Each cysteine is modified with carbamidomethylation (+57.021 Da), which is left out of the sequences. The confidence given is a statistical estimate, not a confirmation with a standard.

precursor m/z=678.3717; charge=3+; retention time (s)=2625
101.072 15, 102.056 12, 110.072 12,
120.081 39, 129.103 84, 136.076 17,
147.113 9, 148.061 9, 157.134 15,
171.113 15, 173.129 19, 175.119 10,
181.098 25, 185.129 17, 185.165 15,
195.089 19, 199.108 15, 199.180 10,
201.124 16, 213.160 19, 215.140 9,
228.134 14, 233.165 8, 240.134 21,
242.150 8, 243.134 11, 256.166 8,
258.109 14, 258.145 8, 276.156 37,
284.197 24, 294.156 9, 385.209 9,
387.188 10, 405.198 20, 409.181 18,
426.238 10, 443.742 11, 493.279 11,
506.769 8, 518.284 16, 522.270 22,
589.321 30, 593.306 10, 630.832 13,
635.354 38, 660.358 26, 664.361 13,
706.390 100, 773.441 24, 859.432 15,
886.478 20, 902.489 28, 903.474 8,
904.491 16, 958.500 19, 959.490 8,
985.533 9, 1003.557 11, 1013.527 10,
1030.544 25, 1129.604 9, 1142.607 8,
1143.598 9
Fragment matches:
m/z 706.39: b7
m/z 635.35: b6
m/z 276.16: y2
m/z 589.32: y5
m/z 902.49: y8
m/z 660.36: y6
m/z 1030.54: y9
m/z 181.10: internal-PT-H2O
m/z 773.44: y7
m/z 522.27: b5
m/z 405.20: y3
m/z 886.48: b9-H2O
m/z 173.13: internal-TV-CO
m/z 195.09: b2
m/z 409.18: b4
m/z 185.13: internal-LA
m/z 904.49: b9
m/z 518.28: y4
m/z 201.12: internal-TV
m/z 157.13: internal-LA-CO
m/z 171.11: internal-PT-CO
m/z 101.07: immonium Q
m/z 199.11: internal-PT
m/z 228.13: internal-VQ
m/z 258.11: internal-QE
m/z 630.83: b12^2
m/z 664.36: y12^2
m/z 110.07: immonium H
m/z 102.06: immonium E
m/z 443.74: b9-H2O^2
m/z 493.28: b10-H2O^2
m/z 1003.56: b10
m/z 243.13: internal-EL
m/z 387.19: y3-H2O
m/z 1013.53: y9-NH3
m/z 426.24: internal-PTVQ
m/z 148.06: y1
m/z 294.16: b3
m/z 385.21: internal-ELAA
m/z 1129.60: y10
m/z 215.14: internal-EL-CO
m/z 256.17: internal-LAA
m/z 506.77: y9-H2O^2
m/z 258.15: y2-H2O
Best match: GHVDILAPTVQELAALEKE
Chance of being right: 99%
Alternatives: none found
Chemical formula: C90H149N23O30 | Precursor mass error: +4.5 ppm | Share of listed intensity explained: 69% | Source protein: ATP-dependent RNA helicase DDX1 (DDX1, Q92499) | Observed mass: 2032.093 Da | Residues the ladder does not order: G1-H2, P8-T9

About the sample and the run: Taxonomy: Homo sapiens. Sample conditions: strain: HUVEC; material: endothelial cell lysate immunoprecipitate; treatment: VEGF; time: 60 min; method: nanoLC-MS/MS Q Exactive, label-free DDA. Frag. method: HCD.